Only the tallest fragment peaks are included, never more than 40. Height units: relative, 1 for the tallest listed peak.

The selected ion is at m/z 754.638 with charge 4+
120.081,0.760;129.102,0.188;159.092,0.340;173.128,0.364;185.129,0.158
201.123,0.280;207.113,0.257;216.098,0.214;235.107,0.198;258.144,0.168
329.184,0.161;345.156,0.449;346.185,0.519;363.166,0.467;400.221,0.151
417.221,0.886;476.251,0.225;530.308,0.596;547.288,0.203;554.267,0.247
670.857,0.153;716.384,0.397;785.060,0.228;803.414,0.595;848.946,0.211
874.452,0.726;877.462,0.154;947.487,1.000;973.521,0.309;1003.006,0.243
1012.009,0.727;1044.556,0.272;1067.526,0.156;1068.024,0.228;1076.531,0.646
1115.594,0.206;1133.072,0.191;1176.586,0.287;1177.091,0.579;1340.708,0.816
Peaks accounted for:
- y22-H2O(2+), 947.487
- y5, 417.221
- y14, 1340.708
- F immonium, 120.081
- y23-H2O(2+), 1012.009
- y9, 874.452
- y24-H2O(2+), 1076.531
- y6, 530.308
- y8, 803.414
- y26-H2O(2+)+i, 1177.091
- y4, 346.185
- b3, 363.166
- b3-H2O, 345.156
- y7, 716.384
- SL-CO internal, 173.128
- W immonium, 159.092
- y10, 973.521
- y26-H2O(2+), 1176.586
- SL internal, 201.123
- y11, 1044.556
- a2, 207.113
- b4, 476.251
- SQ internal, 216.098
- y19(2+), 848.946
- y12, 1115.594
- b5, 547.288
- b2, 235.107
- y25-H2O(2+), 1133.072
- AVS internal, 258.144
- SQL internal, 329.184
- LA internal, 185.129
- y20(2+), 877.462
- y14(2+), 670.857
- SQLA internal, 400.221
Proposed peptides:
#1 FSQLAVSLEEGTGGGGGKPQAAVASWLAGGGR (very high)
Elemental formula: C131H207N39O43
Theoretical neutral mass: 3014.5210 Da
Intensity explained: 91%
Bond coverage: 16 of 31
Species: Homo sapiens
Residues whose order the peaks leave open: F1-S2, V6-T12, G14-K18, P19-Q20, G29-R32

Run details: The origin of the sample is Homo sapiens. Peptide fragmentation: HCD.